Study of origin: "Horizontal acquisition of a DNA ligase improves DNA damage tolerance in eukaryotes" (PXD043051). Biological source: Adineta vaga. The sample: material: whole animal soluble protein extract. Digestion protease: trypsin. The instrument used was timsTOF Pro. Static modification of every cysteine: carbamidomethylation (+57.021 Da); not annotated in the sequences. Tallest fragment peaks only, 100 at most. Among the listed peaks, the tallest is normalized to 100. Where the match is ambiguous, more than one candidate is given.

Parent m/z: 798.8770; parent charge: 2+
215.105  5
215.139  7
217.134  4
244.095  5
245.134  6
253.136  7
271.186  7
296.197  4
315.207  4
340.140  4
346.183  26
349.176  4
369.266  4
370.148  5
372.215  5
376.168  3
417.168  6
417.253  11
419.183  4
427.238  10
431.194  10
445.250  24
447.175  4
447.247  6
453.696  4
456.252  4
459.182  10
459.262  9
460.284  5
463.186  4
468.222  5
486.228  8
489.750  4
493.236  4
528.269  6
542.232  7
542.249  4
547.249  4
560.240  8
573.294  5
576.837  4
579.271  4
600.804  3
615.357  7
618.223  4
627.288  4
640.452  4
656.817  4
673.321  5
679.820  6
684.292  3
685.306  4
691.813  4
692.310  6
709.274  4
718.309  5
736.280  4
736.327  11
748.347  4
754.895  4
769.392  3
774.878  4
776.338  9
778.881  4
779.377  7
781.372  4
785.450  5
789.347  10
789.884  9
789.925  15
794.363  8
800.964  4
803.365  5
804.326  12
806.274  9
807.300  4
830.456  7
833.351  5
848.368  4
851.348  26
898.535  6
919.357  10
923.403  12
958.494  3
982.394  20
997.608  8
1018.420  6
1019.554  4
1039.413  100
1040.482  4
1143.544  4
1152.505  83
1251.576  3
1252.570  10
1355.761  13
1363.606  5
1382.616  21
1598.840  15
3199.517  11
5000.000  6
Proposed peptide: TLMVIGMDSYHDSK (99%)
Modifications: none
Monoisotopic mass: 1595.7324 Da
Intensity explained: 47%
Cleavages seen: 11 of 13
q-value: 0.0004
Neutral mass: 1595.739 Da
Peak annotations:
1039.413: y9
1152.505: y10
851.348: y7
346.183: b3
445.250: b4
1382.616: y12
982.394: y8
417.253: a4
736.327: y6
427.238: b4-H2O
486.228: y4
215.139: b2
615.357: b6
245.134: internal-LM
417.168: y7-H2O++
468.222: y4-H2O
833.351: y7-H2O
718.309: y6-H2O
1363.606: b12
748.347: y13++
691.813: y12++
349.176: y3
1251.576: y11